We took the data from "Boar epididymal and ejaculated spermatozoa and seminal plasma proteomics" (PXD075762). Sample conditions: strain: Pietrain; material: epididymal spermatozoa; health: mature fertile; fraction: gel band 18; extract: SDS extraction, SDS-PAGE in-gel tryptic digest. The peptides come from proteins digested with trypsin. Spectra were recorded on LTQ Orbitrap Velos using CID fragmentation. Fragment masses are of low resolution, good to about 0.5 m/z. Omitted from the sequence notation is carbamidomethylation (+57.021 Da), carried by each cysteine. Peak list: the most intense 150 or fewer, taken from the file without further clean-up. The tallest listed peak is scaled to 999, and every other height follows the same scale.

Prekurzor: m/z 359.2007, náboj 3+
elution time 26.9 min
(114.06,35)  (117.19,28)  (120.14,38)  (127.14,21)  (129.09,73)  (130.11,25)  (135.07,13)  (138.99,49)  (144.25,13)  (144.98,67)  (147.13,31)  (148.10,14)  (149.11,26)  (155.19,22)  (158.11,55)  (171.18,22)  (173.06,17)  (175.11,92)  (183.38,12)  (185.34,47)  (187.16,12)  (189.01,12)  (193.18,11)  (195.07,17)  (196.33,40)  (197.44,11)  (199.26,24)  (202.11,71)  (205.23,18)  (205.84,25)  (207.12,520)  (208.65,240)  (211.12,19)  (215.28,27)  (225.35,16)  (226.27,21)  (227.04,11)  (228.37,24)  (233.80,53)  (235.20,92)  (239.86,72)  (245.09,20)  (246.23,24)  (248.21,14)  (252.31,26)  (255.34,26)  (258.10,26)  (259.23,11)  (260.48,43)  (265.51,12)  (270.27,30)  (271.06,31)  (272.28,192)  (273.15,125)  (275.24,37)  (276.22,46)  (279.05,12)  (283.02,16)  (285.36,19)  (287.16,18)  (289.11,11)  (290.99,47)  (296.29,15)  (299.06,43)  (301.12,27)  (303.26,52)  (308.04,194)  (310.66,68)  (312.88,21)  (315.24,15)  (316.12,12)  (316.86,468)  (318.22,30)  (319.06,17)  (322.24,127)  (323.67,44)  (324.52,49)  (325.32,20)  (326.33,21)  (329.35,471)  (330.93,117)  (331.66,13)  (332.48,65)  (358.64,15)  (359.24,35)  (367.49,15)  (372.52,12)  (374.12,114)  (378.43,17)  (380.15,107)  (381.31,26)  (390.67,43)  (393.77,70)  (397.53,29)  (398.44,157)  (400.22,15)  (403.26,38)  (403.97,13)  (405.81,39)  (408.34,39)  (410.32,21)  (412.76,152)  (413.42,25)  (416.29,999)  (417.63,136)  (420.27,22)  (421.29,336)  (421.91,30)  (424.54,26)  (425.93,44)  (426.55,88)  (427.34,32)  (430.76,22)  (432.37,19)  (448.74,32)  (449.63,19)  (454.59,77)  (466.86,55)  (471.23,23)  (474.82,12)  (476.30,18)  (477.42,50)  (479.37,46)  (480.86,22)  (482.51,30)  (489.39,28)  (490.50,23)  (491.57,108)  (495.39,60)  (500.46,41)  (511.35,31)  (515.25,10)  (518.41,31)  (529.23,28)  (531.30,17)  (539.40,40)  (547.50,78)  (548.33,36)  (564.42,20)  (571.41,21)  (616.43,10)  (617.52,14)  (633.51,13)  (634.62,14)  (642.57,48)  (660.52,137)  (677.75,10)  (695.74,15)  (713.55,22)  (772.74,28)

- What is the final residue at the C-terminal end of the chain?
  R, arginine.

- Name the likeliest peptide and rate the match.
  SFKPSLSGPR - very strong, 99%

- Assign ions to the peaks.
  120.14 (F immonium), 175.11 (y1), 207.12 (a2), 208.65 (y4(2+)), 235.20 (b2), 272.28 (y2), 329.35 (y3), 330.93 (b6(2+)), 374.12 (b7(2+)), 398.44 (y4-H2O), 416.29 (y4), 421.29 (y8(2+)), 660.52 (b6), 713.55 (y7)